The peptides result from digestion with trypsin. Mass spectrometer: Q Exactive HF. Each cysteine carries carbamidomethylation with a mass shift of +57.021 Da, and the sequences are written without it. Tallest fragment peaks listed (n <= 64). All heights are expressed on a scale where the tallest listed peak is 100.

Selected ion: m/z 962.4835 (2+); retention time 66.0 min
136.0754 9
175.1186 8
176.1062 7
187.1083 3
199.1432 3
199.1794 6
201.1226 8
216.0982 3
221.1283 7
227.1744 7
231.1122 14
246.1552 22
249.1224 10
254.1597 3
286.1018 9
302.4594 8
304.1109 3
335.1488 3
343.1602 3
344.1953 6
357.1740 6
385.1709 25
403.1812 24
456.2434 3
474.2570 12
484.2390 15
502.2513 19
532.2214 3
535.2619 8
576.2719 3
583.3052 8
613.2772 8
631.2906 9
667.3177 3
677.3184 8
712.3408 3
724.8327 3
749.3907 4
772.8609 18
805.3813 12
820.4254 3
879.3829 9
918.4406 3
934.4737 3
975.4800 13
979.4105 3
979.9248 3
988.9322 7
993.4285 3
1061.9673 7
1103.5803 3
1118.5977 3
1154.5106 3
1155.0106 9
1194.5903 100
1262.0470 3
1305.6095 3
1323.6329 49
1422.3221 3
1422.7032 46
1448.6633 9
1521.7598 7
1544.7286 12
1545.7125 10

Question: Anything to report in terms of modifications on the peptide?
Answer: No.

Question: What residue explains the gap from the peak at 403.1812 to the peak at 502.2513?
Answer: The interval measures 99.0701 and matches valine (V), residue mass 99.0684.

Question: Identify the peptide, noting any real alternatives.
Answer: VSDTVVEPYNATLSICR
Posterior probability: 0.90

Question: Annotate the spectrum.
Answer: 136.0754 imm Y, 175.1186 y1, 187.1083 b2, 199.1432 int(VV), 201.1226 int(TV), 286.1018 int(SDT-18), 304.1109 int(SDT), 335.1488 y2, 385.1709 b4-18, 403.1812 b4, 474.2570 a5, 484.2390 b5-18, 502.2513 b5, 535.2619 y4, 583.3052 b6-18, 712.3408 b7-18, 749.3907 y6, 820.4254 y7, 934.4737 y8, 1194.5903 y10, 1305.6095 y11-18, 1323.6329 y11, 1422.7032 y12, 1521.7598 y13

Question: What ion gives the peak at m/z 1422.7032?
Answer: Assignment for m/z 1422.7032: y12, i.e. the last 12 residues (VEPYNATLSICR), charge 1+.